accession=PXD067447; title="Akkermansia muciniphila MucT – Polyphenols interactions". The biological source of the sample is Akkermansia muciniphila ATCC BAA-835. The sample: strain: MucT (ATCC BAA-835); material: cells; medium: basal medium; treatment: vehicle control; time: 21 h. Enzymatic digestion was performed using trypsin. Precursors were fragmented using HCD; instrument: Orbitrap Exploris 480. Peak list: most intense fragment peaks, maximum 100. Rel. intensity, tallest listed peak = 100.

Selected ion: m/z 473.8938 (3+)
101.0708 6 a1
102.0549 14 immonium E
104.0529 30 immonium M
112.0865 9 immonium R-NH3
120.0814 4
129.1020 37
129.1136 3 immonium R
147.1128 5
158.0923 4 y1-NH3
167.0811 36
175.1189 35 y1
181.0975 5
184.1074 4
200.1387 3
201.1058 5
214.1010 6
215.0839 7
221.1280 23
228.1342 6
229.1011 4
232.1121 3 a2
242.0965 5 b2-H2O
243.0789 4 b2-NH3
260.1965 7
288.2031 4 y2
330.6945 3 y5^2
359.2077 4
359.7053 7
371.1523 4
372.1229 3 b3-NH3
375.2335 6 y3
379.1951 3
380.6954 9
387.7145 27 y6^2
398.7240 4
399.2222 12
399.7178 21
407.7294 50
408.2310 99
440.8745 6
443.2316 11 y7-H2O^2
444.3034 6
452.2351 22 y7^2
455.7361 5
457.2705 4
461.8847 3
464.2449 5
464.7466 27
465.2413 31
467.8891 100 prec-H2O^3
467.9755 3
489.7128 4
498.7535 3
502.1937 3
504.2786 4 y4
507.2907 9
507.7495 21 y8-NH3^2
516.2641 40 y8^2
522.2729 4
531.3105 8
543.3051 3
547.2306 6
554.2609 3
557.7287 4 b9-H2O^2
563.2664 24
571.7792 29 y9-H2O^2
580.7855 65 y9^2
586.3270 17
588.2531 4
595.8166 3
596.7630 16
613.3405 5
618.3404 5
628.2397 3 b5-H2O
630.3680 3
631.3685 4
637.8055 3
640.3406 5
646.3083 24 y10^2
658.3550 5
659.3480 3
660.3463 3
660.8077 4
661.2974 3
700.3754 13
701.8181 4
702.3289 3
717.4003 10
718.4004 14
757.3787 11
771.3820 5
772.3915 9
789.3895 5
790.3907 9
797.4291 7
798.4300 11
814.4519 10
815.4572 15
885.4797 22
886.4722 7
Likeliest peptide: QMEQENRESLR
Est. probability: 99%
Also possible: -
Intensity explained: 39%; Source protein: Uncharacterized protein (Amuc_1394, B2UKU5); Location: 122-132; Organism: Akkermansia muciniphila
Further peaks fit a co-eluting peptide: MPSGEIRR, charge 2, m/z 473.25; its peaks: b2 229.1011, y3 444.3034, b5 502.1937, y5 630.3680, y6 717.4003, b7 771.3820, y7 814.4519